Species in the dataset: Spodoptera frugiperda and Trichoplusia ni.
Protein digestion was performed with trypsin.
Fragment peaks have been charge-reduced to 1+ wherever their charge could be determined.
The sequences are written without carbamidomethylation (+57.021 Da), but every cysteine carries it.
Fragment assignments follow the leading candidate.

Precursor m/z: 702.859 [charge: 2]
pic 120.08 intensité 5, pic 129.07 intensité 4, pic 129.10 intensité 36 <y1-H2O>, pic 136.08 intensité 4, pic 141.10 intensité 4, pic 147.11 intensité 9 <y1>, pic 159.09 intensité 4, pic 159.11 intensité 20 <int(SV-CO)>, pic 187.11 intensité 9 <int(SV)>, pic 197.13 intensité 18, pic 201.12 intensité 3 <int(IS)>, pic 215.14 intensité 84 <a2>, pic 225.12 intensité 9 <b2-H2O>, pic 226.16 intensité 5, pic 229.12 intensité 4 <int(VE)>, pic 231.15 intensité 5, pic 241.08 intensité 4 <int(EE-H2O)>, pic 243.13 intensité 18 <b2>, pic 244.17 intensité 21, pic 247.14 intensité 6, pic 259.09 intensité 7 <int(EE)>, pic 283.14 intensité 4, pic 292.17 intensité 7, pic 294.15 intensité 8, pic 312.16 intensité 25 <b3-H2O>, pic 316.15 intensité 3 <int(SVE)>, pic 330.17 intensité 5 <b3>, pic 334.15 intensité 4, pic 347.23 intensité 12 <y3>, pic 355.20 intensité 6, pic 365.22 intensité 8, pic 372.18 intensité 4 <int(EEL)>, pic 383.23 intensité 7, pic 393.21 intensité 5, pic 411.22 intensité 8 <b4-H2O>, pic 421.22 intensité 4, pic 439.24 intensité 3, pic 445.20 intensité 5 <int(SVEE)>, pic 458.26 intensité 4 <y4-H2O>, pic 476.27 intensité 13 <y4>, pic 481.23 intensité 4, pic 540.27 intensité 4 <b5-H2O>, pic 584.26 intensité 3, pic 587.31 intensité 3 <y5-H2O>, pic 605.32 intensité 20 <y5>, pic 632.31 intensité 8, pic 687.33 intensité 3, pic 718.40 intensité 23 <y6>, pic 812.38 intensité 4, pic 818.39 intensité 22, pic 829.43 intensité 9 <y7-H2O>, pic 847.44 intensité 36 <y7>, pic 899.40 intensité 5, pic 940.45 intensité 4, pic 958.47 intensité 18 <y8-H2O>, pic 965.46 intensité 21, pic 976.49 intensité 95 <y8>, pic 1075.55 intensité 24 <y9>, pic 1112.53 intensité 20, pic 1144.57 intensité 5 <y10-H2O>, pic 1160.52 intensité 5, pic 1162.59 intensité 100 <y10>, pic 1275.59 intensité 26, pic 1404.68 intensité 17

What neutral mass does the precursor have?
The value is 1403.703 Da, the product of (m/z − 1.00728) and 2.

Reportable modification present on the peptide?
None to report.

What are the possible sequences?
EISVEELEETVK (99%)

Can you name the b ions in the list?
b2 and b3.

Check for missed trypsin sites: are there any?
No missed sites.

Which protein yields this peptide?
SFRICE_003119 (LOC118274717, A0A2H1V3T4, Spodoptera frugiperda), residues 5 to 16; it is shared, with other genes numbering 1.